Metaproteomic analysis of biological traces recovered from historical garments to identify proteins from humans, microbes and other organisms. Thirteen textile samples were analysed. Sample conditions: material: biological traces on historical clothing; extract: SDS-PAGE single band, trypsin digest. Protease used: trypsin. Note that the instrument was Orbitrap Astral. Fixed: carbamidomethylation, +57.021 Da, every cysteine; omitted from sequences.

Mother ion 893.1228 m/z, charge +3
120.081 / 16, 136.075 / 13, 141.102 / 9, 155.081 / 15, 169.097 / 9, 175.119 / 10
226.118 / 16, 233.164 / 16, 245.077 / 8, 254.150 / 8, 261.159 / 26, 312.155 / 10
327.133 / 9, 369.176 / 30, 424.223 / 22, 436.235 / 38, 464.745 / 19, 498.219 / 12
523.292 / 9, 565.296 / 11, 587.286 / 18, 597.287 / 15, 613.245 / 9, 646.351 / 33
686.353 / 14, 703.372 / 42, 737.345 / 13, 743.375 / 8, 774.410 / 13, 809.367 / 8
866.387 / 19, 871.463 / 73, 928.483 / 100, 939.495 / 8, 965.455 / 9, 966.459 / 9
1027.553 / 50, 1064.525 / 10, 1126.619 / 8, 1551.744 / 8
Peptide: FIYYVGPVDPVGDEVVGPAGPTTATR
P(correct): 0.99
Close rivals: none
Formula: C123H185N29O38 | Precursor mass error: +1.1 ppm | Matched intensity: 89% | Cleavages seen: 14 of 25 | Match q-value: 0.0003 | Order not fixed by the main ion series: F1-I2, P7-V8, D9-E14, P21-T25
Peaks accounted for:
| m/z | ion |
|---|---|
| 120.081 | imm. F |
| 136.075 | imm. Y |
| 141.102 | int. PA-CO |
| 155.081 | int. GP |
| 169.097 | int. PA |
| 175.119 | y1 |
| 226.118 | int. GPA |
| 233.164 | a2 |
| 245.077 | int. DE |
| 254.150 | int. VGP |
| 261.159 | b2 |
| 312.155 | int. PVD |
| 327.133 | int. YY |
| 369.176 | int. GPVD |
| 424.223 | b3 |
| 436.235 | y9²⁺ |
| 464.745 | y10²⁺ |
| 498.219 | int. PVGDE |
| 565.296 | int. PVDPVG |
| 587.286 | b4 |
| 597.287 | int. PVGDEV |
| 646.351 | y6 |
| 686.353 | b5 |
| 703.372 | y7 |
| 743.375 | b6 |
| 774.410 | y8 |
| 871.463 | y9 |
| 928.483 | y10 |
| 939.495 | b8 |
| 1027.553 | y11 |
| 1126.619 | y12 |
| 1551.744 | b14 |